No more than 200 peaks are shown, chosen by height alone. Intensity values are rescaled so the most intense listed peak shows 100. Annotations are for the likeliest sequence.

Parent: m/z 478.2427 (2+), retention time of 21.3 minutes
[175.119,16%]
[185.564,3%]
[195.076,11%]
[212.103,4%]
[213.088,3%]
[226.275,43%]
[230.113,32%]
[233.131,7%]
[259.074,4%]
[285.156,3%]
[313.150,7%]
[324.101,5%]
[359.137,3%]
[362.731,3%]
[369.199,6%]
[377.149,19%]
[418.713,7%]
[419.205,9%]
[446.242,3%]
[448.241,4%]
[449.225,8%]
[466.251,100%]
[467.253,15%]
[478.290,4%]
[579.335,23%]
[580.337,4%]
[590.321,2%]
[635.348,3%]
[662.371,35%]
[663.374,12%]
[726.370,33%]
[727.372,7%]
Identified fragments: 466.251 is y4, 662.371 is y6-CH4SO, 726.370 is y6, 230.113 is b2, 579.335 is y5, 377.149 is b3, 175.119 is y1, 467.253 is y4 13C, 663.374 is y6-CH4SO 13C, 419.205 is y7-NH3++, 449.225 is y4-NH3, 727.372 is y6 13C, 313.150 is b3-CH4SO, 369.199 is y3, 580.337 is y5 13C, 212.103 is b2-H2O, 448.241 is y4-H2O, 446.242 is prec-CH4SO++, 359.137 is b3-H2O, 213.088 is b2-NH3
Best match: TQM[+15.9949]IPGHR [99%]
Modifications: oxidation on M3 | Elemental formula: C39H66N14O12S | Calculated mass: 954.4705 Da | Mass error: +0.3 ppm | Matched intensity: 79% | Protein's organism: Chlamydomonas reinhardtii | Measured neutral mass: 954.471 Da

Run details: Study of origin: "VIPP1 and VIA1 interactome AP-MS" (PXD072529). Species in the dataset: Synechocystis sp. PCC 6803 and Chlamydomonas reinhardtii. Experimental condition: extract: co-immunoprecipitation eluate, in-gel trypsin digest. Proteins were digested with trypsin. Fragmentation technique: HCD.